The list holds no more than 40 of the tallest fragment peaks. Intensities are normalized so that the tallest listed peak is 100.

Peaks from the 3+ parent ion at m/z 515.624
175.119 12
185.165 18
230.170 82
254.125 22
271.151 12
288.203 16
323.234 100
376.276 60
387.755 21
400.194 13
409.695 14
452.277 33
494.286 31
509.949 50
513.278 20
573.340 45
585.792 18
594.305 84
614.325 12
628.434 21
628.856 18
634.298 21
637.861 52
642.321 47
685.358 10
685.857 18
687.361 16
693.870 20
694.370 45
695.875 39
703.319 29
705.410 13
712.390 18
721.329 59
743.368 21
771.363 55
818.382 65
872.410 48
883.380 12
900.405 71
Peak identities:
- 376.276: y1
- 323.234: y3(2+)
- 387.755: y4(2+)
- 452.277: y5(2+)
- 573.340: y7(2+)
- 637.861: y8(2+)
- 271.151: b2
- 400.194: b3
- 513.278: b4
- 642.321: b5
- 771.363: b6
- 900.405: b7
- 628.434: y3-NH3
- 628.856: y8-H2O(2+)
- 254.125: b2-NH3
- 883.380: b7-NH3
- 614.325: a5
- 743.368: a6
- 872.410: a7
- 509.949: prec-NH3(3+)
- 230.170: intact tag
What it could be: {"NRELEEELRK[TMT6plex]": "99%"}
PTMs: a TMT 6/10/11-plex tag on K10
Chemical formula: C62[13C]4H114N19[15N]O22
Theoretical neutral mass: 1543.8521 Da
Bonds covered: 7 of 9
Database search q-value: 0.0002
Source protein: C-Jun-amino-terminal kinase-interacting protein 4 (Spag9, Q58A65)

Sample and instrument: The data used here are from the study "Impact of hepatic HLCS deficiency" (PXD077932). Sample species: Mus musculus. Conditions of this sample: run type: fraction series; material: liver; genotype: Hlcs floxed; time: 24 h fasted; tmt mix: eGFP-injected control and iCre-injected Hlcs liver knockout; fraction: 2. Digestion of the proteins employed trypsin. Tandem mass spectra were obtained on Orbitrap Fusion Lumos by means of HCD fragmentation.